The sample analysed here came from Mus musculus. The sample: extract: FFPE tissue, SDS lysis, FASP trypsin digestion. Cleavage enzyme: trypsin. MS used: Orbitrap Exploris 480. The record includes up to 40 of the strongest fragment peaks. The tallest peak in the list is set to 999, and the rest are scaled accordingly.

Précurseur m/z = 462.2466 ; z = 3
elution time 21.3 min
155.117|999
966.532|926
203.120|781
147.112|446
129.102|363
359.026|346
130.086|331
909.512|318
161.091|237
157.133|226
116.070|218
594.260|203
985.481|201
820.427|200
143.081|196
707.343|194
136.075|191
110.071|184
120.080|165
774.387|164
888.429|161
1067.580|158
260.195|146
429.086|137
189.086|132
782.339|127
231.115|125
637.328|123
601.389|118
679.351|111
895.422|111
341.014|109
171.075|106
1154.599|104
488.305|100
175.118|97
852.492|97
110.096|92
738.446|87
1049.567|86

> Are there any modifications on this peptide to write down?
No.

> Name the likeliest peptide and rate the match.
VMSTGGGGHLDLLK, secure, 99%

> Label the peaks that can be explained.
147.112 y1; 260.195 y2; 488.305 y4; 601.389 y5; 738.446 y6; 852.492 y8; 909.512 y9; 966.532 y10; 1067.580 y11; 1154.599 y12; 231.115 b2; 129.102 y1-H2O; 130.086 y1-NH3; 1049.567 y11-H2O; 203.120 a2; 161.091 internal-ST-CO; 171.075 internal-ST-H2O; 189.086 internal-ST; 110.071 H immonium

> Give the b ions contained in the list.
b2.

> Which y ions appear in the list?
y1, y2, y4, y5, y6, y8, y9, y10, y11 and y12.